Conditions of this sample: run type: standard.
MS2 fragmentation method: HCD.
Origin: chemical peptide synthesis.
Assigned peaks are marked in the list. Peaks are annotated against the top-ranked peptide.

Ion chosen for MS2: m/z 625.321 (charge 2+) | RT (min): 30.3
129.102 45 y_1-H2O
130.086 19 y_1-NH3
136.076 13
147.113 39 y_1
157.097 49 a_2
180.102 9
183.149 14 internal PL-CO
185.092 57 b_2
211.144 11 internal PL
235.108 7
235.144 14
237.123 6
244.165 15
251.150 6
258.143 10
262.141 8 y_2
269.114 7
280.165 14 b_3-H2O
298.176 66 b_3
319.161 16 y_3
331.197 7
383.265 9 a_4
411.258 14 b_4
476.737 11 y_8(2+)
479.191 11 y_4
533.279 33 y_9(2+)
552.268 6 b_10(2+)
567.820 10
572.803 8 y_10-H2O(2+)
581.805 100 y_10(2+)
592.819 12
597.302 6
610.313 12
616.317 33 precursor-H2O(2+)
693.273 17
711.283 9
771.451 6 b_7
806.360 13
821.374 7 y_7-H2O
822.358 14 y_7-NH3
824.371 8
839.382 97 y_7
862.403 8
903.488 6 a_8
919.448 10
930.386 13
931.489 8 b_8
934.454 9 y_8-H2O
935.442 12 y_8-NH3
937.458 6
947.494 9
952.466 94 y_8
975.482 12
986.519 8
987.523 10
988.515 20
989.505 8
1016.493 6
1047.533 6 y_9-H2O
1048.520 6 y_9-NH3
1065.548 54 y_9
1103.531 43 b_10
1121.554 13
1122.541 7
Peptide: SPLLGRFC(cam)GDK (confidence 99%)
Calculated monoisotopic mass: 1248.6285 Da | Matched intensity: 75% | Neutral mass: 1248.627 Da | Stretches of unproven order: G5-F7